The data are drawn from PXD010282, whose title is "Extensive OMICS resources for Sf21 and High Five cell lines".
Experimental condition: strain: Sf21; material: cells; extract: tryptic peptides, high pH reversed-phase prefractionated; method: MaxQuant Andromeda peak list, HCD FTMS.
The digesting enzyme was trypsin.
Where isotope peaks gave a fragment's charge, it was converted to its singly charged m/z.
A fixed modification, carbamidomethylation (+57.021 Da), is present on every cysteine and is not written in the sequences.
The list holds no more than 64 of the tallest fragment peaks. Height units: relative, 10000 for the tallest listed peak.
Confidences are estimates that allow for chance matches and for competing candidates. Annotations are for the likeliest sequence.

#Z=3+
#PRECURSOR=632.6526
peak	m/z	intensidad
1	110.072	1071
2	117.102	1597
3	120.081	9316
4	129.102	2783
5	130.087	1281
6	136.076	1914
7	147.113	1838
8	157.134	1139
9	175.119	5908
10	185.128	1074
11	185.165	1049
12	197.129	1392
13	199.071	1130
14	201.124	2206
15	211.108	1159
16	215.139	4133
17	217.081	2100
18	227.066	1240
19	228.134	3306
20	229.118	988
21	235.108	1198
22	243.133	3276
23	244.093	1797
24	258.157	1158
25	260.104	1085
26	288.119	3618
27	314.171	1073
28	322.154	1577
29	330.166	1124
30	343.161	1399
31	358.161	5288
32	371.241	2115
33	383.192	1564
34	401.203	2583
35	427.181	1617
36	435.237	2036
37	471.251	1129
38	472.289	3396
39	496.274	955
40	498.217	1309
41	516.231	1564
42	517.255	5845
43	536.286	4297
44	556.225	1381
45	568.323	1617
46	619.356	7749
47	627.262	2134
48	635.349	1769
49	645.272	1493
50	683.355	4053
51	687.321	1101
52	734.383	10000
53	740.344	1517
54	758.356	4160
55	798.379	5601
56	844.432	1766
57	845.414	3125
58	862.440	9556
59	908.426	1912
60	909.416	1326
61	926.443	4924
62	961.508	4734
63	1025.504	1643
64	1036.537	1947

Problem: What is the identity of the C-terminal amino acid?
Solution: The residue is arginine (R).

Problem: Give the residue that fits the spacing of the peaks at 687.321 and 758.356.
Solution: Here the gap is 71.035, a match for alanine (A) with its residue mass of 71.037.

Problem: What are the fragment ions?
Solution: y1 +R at 175.119, y2 +M(ox) at 322.154, y3 +L at 435.237, y4 +T at 536.286, y5 +F at 683.355, y6 +D at 798.379, y7 +Q at 926.443, y8 +V at 1025.504, b2 +LE at 243.133, b3 +D at 358.161, b6 +LSE at 687.321, b7 +A at 758.356, y2-CH4SO at 258.157, y3-CH4SO at 371.241, y4-CH4SO at 472.289, y5-CH4SO at 619.356, y6-CH4SO at 734.383, y7-CH4SO at 862.440, y7-H2O at 908.426, y7-NH3 at 909.416, y8-CH4SO at 961.508, b7-H2O at 740.344, a2 at 215.139, a3 at 330.166, int SEA at 288.119, int EAI at 314.171, int VQD at 343.161, int LSEA at 401.203, Imm-F at 120.081

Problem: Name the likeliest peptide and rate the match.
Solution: LEDLSEAIVQDFTLM(ox)R (almost certain, 99%)

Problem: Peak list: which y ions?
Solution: y1, y2, y3, y4, y5, y6, y7 and y8.

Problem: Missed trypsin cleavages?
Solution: Count: 0.